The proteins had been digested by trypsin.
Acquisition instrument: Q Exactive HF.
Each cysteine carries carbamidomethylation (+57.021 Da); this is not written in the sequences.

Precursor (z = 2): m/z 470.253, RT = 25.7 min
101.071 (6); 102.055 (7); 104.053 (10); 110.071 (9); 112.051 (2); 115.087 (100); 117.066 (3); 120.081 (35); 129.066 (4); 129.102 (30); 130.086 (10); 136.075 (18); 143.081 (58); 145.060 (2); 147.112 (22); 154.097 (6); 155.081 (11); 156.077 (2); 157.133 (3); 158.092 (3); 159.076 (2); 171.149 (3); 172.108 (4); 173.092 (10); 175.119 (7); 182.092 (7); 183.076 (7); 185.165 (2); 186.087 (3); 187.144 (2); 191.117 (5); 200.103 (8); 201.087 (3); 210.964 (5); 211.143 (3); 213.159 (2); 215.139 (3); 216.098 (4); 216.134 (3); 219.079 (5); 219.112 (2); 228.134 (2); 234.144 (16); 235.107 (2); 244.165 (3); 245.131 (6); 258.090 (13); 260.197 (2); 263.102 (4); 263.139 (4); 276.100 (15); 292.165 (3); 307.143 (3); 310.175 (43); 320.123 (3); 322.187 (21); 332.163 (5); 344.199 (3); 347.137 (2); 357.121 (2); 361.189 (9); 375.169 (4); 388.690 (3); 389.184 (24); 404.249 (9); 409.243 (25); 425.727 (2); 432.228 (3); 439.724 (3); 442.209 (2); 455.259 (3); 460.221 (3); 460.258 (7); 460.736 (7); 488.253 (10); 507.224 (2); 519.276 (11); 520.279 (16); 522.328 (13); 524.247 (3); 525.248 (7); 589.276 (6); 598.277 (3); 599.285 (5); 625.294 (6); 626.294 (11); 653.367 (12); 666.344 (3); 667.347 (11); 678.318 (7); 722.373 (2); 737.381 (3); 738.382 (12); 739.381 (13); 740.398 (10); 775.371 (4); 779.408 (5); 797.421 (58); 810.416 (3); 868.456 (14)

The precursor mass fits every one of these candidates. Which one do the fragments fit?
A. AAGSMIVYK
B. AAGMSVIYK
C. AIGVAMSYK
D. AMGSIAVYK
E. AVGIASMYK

AAGSMIVYK, choice A.

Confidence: 99%
Annotated peaks:
115.087 a2
797.421 y7
143.081 b2
310.175 y2
129.102 y1-H2O
409.243 y3
389.184 int. GSMI
147.112 y1
136.075 immonium Y
276.100 int. GSM
868.456 y8
522.328 y4
258.090 int. GSM-H2O
653.367 y5
104.053 immonium M
130.086 y1-NH3
740.398 y6
200.103 b3
182.092 b3-H2O
101.071 int. AG-CO
245.131 int. MI
219.079 int. SM
779.408 y7-H2O
332.163 int. SMI
129.066 int. AG
172.108 a3
263.139 int. VY
216.098 int. AGS
292.165 y2-H2O
344.199 int. MIV
117.066 int. GS-CO
145.060 int. GS
213.159 int. IV
425.727 y8-H2O^2
347.137 int. AGSM
185.165 int. IV-CO